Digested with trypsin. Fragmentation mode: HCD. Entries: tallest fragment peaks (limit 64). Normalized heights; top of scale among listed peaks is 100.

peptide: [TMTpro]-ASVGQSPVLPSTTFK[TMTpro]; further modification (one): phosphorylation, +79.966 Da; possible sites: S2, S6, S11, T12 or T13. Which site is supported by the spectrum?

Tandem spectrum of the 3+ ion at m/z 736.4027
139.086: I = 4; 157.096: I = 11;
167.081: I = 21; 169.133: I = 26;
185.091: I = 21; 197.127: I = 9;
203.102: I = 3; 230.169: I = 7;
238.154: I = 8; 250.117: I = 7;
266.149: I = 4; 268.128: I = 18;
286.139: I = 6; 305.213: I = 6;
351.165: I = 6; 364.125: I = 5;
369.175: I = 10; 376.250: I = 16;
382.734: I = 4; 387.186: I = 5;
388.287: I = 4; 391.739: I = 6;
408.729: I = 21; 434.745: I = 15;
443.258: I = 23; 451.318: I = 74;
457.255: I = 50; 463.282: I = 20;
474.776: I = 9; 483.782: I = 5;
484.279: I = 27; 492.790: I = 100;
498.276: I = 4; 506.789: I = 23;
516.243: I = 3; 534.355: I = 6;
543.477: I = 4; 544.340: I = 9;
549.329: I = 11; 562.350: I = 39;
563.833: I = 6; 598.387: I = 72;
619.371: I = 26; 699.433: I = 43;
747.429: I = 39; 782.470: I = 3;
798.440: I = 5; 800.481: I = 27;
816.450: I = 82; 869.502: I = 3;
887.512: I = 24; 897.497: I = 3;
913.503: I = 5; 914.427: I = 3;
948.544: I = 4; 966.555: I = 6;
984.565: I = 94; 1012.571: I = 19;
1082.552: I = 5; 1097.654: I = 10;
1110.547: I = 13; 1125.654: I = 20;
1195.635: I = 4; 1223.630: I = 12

The site of modification is S6; the peptide is [TMTpro]-ASVGQS[Phospho]PVLPSTTFK[TMTpro]. S6 accounts for b3+ at 562.350, b4+ at 619.371 and b5+ at 747.429, which S2 cannot do. It is S6, and not S11, that fits y6++ at 492.790, y5+ at 887.512 and y6+ at 984.565. Localization to S6 is in line with y6++ at 492.790, y4+ at 800.481 and y6+ at 984.565; localization to T12 is not.

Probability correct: 99%
Annotation: y1+ (451.318), y2+ (598.387), y3+ (699.433), y4+ (800.481), y5+ (887.512), y6+ (984.565), y6++ (492.790), y7+ (1097.654), y7++ (549.329), b1+ (376.250), b2+ (463.282), b3+ (562.350), b4+ (619.371), b5+ (747.429), b6+ (914.427), b8+ (1110.547), b9+ (1223.630), y4-H2O+ (782.470), y4-H2O++ (391.739), y5-H2O+ (869.502), y6-H2O+ (966.555), y6-H2O++ (483.782), b3-H2O+ (544.340), b6-H3PO4+ (816.450), b7-H3PO4+ (913.503), b8-H3PO4+ (1012.571), b9-H3PO4+ (1125.654), a3+ (534.355), a8+ (1082.552), a9+ (1195.635), int(VG) (157.096), int(PS-H2O) (167.081), int(PV-CO) (169.133), int(PS) (185.091), int(PV) (197.127), int(TT) (203.102), int(PST-H2O) (268.128), int(PST) (286.139), int(S[Phospho]PV) (364.125), int(PSTT) (387.186), tag ion (305.213)